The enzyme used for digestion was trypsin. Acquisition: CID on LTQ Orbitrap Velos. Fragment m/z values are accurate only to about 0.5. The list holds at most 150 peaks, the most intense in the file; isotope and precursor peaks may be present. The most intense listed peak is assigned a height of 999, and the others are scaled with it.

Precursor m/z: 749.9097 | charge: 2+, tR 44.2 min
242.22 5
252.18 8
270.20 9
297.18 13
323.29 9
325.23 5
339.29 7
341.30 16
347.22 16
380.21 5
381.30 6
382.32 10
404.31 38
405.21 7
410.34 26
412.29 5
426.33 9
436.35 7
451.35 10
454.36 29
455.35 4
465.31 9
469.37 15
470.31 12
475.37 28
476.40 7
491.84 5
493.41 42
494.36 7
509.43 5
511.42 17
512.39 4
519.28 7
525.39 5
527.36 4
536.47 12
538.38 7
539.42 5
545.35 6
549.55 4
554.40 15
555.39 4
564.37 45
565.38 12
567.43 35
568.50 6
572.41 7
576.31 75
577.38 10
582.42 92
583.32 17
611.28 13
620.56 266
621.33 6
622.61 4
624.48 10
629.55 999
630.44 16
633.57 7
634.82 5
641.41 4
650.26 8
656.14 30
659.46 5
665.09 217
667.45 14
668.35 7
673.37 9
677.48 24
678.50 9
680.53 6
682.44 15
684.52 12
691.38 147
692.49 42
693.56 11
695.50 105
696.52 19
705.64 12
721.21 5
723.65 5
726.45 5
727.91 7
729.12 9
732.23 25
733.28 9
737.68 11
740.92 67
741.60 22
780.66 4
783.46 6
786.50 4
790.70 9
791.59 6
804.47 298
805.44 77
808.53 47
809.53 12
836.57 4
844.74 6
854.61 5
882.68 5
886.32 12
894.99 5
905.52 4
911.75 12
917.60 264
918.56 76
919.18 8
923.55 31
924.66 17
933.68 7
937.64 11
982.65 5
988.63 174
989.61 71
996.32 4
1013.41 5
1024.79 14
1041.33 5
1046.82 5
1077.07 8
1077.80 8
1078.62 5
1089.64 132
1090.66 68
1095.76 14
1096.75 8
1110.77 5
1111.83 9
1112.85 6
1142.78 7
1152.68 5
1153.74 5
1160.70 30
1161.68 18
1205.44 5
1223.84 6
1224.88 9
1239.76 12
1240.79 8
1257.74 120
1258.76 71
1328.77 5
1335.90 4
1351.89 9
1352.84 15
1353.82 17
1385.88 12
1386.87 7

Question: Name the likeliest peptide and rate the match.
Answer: IGAPATAIIDTAGAEK
Chance of being right: 0.99

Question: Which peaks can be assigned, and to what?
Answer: 404.31 is y4, 405.21 is y4 iso1, 410.34 is b5, 475.37 is y5, 476.40 is y5 iso1, 493.41 is b6-H2O, 494.36 is b6-H2O iso1, 564.37 is b7-H2O, 565.38 is b7-H2O iso1, 576.31 is y6, 577.38 is y6 iso1, 582.42 is b7, 583.32 is b7 iso1, 620.56 is y13-H2O^2, 629.55 is y13^2, 665.09 is y14^2, 677.48 is b8-H2O, 678.50 is b8-H2O iso1, 691.38 is y7, 692.49 is y7 iso1, 695.50 is b8, 696.52 is b8 iso1, 740.92 is prec-H2O^2, 804.47 is y8, 805.44 is y8 iso1, 808.53 is b9, 809.53 is b9 iso1, 917.60 is y9, 918.56 is y9 iso1, 923.55 is b10, 924.66 is b10 iso1, 988.63 is y10, 989.61 is y10 iso1, 1089.64 is y11, 1090.66 is y11 iso1, 1160.70 is y12, 1161.68 is y12 iso1, 1257.74 is y13, 1258.76 is y13 iso1

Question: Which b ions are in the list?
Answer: b5, b7, b8, b9 and b10.